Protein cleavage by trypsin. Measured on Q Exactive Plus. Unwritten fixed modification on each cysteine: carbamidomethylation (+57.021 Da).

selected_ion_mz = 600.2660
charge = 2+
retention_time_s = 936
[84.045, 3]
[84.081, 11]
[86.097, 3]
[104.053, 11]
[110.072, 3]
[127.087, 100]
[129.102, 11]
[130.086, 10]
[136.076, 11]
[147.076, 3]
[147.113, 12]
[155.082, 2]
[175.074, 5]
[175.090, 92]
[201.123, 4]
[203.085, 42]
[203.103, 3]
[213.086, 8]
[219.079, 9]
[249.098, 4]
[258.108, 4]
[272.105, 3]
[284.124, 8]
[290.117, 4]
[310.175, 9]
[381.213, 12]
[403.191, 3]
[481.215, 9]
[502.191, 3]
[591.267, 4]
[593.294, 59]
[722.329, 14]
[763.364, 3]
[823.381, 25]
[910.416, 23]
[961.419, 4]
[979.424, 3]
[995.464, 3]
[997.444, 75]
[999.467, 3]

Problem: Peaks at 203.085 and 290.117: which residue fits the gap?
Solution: Peak-to-peak difference 87.032; matches serine (S), residue mass 87.032.

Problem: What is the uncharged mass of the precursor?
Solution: A neutral mass of 1198.517 Da follows from (m/z − 1.00728) × 2.

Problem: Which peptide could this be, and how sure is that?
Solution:
#1 AMSSTEPDAYK | 0.99

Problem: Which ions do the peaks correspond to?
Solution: 147.113 [y1 +K], 310.175 [y2 +Y], 381.213 [y3 +A], 593.294 [y5 +PD], 722.329 [y6 +E], 823.381 [y7 +T], 910.416 [y8 +S], 997.444 [y9 +S], 203.085 [b2 +AM], 290.117 [b3 +S], 129.102 [y1-18], 130.086 [y1-17], 403.191 [y7-18^2], 272.105 [b3-18], 175.090 [a2], 213.086 [int PD], 219.079 [int MS], 284.124 [int PDA], 84.045 [imm. E-18], 84.081 [imm. K-17], 104.053 [imm. M], 136.076 [imm. Y]

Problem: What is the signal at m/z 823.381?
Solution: The peak at m/z 823.381 comes from y7, that is, the last 7 residues (TEPDAYK), charge 1+.